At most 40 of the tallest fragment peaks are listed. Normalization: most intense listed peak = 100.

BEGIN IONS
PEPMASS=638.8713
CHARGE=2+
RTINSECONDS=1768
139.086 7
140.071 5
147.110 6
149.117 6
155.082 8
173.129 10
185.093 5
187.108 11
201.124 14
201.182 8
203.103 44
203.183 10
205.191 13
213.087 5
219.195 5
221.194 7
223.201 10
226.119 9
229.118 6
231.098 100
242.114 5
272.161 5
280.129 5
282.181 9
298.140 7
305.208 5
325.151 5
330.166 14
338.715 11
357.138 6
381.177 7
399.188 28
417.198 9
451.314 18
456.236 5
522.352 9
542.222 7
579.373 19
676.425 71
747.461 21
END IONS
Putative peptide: TEVSIAPGAK[iTRAQ8plex] - 99%
Error: -4.8 ppm
Intensity explained: 75%
Measured neutral mass: 1275.728 Da
Annotated peaks: [(155.082, "PG internal"), (173.129, "SI-28 internal"), (187.108, "VS internal"), (201.124, "SI internal"), (203.103, "a(2)"), (213.087, "b(2)-18"), (226.119, "APG internal"), (229.118, "EV internal"), (231.098, "b(2)"), (272.161, "SIA internal"), (282.181, "IAP internal"), (305.208, "intact tag"), (330.166, "b(3)"), (399.188, "b(4)-18"), (417.198, "b(4)"), (451.314, "y(1)"), (522.352, "y(2)"), (579.373, "y(3)"), (676.425, "y(4)"), (747.461, "y(5)")]

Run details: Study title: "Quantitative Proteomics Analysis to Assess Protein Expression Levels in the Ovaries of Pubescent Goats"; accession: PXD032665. Species of origin: Capra hircus. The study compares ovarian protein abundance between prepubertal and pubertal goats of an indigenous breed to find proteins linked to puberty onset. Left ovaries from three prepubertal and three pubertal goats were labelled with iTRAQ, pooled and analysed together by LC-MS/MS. Recorded for this sample: strain: Anhui white goat; material: ovary; itraq mix: prepubertal and pubertal ovaries. Digestion was done with trypsin. What were the spectra measured on? Q Exactive HF.